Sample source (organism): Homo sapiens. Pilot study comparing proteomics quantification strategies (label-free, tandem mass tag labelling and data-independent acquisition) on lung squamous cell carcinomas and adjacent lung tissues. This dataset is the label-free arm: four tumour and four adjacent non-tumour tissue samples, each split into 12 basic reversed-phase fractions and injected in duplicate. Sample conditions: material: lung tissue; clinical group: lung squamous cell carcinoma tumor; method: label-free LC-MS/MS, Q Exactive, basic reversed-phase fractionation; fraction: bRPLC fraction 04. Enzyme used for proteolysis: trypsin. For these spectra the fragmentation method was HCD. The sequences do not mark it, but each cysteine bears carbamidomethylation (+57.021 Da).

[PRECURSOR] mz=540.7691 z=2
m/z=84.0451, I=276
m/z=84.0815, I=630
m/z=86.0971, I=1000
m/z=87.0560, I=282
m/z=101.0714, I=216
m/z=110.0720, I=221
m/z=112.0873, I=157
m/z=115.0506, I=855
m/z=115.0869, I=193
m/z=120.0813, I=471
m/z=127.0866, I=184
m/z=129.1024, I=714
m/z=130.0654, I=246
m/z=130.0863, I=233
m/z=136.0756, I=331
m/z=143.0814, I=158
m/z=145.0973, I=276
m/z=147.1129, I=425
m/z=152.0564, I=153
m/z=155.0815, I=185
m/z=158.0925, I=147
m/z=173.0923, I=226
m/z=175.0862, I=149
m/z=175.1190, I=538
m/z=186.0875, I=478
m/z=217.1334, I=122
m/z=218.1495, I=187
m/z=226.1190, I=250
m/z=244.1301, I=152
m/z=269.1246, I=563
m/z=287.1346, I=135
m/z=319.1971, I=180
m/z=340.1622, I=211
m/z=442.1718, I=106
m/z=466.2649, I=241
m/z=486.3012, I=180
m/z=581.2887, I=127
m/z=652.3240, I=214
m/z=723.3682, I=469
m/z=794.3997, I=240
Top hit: (+43.01)-AATAAADFTAK
Confidence: 0.99
PTMs: carbamylation on the N-terminus; Calculated mass: 1079.5247 Da; Matched intensity: 68%; Bond coverage: 10 of 10; Residues whose order the peaks leave open: none
Peak identities: 147.1129 [y1], 218.1495 [y2], 319.1971 [y3], 466.2649 [y4], 581.2887 [y5], 652.3240 [y6], 723.3682 [y7], 794.3997 [y8], 115.0506 [b1], 186.0875 [b2], 287.1346 [b3], 129.1024 [y1-H2O], 130.0863 [y1-NH3], 269.1246 [b3-H2O], 340.1622 [b4-H2O], 87.0560 [a1], 158.0925 [a2], 115.0869 [int. AA-CO], 143.0814 [int. AA], 145.0973 [int. AT-CO], 155.0815 [int. AT-H2O], 173.0923 [int. AT], 226.1190 [int. ATA-H2O], 244.1301 [int. ATA], 84.0815 [K-NH3 immonium], 120.0813 [F immonium]